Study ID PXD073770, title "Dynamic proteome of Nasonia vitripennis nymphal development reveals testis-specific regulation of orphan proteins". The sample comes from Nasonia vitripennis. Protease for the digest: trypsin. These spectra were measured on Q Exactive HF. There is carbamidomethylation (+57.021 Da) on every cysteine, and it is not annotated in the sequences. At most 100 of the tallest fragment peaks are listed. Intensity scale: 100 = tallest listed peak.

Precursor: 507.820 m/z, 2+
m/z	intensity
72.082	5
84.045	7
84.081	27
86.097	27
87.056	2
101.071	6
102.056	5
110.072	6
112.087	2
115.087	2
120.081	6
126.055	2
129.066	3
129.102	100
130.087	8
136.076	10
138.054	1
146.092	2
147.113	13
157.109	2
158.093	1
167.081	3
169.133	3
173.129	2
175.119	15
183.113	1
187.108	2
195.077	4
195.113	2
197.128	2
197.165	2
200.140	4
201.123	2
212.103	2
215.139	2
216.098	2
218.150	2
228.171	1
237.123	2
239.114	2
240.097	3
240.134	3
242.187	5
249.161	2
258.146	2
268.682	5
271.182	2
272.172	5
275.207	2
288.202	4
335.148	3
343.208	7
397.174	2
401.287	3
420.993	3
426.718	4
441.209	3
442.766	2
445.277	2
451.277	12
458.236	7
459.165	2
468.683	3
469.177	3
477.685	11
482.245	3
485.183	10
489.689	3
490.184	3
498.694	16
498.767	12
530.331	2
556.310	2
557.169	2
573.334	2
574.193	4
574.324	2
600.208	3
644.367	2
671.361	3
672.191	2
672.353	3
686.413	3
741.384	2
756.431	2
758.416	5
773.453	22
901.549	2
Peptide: IKSLQNLAK (99%)
Modifications: none
Calculated mass: 1013.6233 Da
Explained intensity: 51%
Backbone bonds with an ion: 7 of 8
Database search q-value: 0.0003
Protein: UDP-N-acetylglucosamine diphosphorylase (100118725, A0A7M7G7M0)
Protein positions: 142-150
Organism: Nasonia vitripennis
Precursor neutral mass: 1013.625 Da
Order not fixed by the main ion series: N6-L7
Explained peaks: 84.045 = immonium Q-NH3; 84.081 = immonium K-NH3; 86.097 = immonium L/I; 87.056 = immonium N; 101.071 = immonium Q; 129.102 = y1-H2O+; 130.087 = y1-NH3+; 147.113 = y1+; 200.140 = y2-H2O+; 201.123 = y2-NH3+; 218.150 = y2+; 242.187 = b2+; 442.766 = y8-NH3++; 445.277 = y4+; 451.277 = y8++; 556.310 = y5-NH3+; 573.334 = y5+; 686.413 = y6+; 756.431 = y7-NH3+; 773.453 = y7+; 901.549 = y8+